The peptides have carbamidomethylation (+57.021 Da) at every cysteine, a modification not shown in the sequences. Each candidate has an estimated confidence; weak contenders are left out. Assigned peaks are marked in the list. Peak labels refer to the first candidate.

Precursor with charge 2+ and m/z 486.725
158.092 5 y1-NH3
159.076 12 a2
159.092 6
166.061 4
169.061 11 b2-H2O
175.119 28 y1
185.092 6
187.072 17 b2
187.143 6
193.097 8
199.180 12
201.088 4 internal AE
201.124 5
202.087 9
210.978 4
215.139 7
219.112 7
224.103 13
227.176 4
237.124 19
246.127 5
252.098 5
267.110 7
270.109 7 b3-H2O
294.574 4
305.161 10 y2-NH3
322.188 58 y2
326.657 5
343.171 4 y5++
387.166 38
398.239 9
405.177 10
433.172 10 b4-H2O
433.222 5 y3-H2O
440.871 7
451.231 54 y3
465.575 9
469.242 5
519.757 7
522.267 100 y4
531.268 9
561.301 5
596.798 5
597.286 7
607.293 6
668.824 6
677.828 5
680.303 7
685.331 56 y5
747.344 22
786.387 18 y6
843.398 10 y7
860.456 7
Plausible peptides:
1. EGTYAEFR | 99%
Molecular formula: C43H61N11O15
Calculated mass: 971.4349 Da
Bonds covered: 7 of 7
From protein: Uncharacterized protein aq_1324 (aq_1324, O67344)
Residues: 88-95

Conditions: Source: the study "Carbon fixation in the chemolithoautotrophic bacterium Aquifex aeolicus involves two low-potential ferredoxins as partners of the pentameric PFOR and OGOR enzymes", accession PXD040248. Source species: Aquifex aeolicus. Sample details: strain: VF5; material: cells; medium: SME mineral medium with H2/CO2 and thiosulfate; time: late exponential phase; extract: soluble fraction. Protein cleavage by trypsin. Mass spectrometer Q Exactive, fragmentation HCD.